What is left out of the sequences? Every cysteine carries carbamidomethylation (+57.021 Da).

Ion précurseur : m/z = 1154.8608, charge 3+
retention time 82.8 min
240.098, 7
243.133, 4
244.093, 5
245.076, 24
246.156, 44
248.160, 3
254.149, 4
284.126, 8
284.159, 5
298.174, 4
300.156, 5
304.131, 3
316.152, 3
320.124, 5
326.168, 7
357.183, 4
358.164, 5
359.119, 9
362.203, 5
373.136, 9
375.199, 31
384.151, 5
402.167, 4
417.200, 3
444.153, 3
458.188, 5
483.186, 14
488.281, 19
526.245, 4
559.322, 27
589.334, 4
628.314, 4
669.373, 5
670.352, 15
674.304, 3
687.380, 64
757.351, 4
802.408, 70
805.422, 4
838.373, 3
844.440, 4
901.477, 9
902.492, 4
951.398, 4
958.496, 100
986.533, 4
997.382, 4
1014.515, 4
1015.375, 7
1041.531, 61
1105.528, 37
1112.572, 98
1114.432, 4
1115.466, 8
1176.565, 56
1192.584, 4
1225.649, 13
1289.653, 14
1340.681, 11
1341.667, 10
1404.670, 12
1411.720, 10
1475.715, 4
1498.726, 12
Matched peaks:
958.50 y9
1112.57 y11-CH4SO
802.41 y7
687.38 y6
1041.53 y10-CH4SO
1176.57 y11
246.16 y2
1105.53 y10
375.20 y3
559.32 y5
245.08 int. DE
488.28 y4
670.35 y6-NH3
483.19 b4
1289.65 y12
1225.65 y12-CH4SO
1404.67 y13
1340.68 y13-CH4SO
1411.72 y14-CH4SO
901.48 y8
373.14 int. DEQ
1015.38 b9
669.37 y6-H2O
244.09 int. DQ
320.12 int. GFD
300.16 int. ADI
1475.72 y14
243.13 int. LE
357.18 y3-H2O
997.38 b9-H2O
316.15 int. SID
304.13 int. M[Oxidation]GV
417.20 int. TSID
Peptide: YGFDAETCAVLTSIDEQSADIAM[Oxidation]GVDQALEAR
P(correct): 99%
Alternative assignments: none close
Calculated mass: 3461.5603 Da
Explained intensity: 83%
Bond coverage: 15 of 31

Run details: Cleaved with trypsin.